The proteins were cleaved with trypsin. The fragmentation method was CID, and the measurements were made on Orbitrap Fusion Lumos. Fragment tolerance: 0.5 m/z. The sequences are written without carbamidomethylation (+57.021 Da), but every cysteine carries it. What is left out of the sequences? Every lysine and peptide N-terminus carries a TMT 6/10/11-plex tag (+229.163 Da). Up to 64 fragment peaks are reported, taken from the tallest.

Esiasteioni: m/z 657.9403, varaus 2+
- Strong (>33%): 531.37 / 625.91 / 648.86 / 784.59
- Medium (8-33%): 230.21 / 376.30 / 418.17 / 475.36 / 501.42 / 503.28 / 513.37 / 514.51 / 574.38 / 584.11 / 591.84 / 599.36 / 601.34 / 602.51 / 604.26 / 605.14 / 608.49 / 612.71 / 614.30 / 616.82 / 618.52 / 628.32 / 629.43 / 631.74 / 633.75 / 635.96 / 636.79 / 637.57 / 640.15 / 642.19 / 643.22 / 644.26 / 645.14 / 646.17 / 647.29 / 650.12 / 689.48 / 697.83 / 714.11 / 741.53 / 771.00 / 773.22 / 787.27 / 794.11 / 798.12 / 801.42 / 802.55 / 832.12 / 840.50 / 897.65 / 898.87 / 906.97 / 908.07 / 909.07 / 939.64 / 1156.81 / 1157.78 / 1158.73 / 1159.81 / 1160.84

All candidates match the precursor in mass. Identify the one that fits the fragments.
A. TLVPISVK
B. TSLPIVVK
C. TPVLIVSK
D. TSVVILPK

(B)

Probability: 99%
Peak assignments: {"784.59": "y5", "648.86": "precursor-H2O^2+", "531.37": "b3", "376.30": "y1", "513.37": "b3-H2O", "475.36": "y2", "939.64": "b7", "503.28": "a3", "741.53": "b5", "628.32": "b4", "574.38": "y3", "418.17": "b2", "840.50": "b6", "897.65": "y6"}